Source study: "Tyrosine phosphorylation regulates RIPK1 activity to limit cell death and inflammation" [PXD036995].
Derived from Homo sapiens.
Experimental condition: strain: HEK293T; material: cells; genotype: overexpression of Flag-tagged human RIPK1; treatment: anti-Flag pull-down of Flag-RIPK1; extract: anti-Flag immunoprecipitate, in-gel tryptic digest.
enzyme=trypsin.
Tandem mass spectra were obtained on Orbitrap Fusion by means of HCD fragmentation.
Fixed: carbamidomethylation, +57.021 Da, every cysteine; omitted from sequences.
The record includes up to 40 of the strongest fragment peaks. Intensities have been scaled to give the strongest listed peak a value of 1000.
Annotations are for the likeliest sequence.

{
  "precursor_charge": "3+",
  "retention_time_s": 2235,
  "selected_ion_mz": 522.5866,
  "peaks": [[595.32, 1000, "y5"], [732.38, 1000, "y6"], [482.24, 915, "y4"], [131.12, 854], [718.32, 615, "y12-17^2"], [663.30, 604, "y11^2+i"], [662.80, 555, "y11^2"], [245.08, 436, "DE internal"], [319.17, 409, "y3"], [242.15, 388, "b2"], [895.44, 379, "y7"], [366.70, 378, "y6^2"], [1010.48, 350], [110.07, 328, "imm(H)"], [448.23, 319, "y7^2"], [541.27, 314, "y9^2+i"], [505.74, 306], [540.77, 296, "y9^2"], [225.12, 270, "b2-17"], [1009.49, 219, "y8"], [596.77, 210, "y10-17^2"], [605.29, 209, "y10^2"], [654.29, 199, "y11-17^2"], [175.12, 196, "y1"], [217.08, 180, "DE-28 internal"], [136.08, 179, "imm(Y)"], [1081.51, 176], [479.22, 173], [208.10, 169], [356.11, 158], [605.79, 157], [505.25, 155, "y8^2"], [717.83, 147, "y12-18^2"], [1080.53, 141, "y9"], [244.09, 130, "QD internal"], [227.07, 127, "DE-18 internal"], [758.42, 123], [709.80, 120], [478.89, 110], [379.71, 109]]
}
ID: LQDEANYHLYGSR 99%
Mods: none
Chemical formula: C68H100N20O23
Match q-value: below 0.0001
Neutral mass: 1564.738 Da
Order not fixed by the main ion series: L1-Q2, G11-S12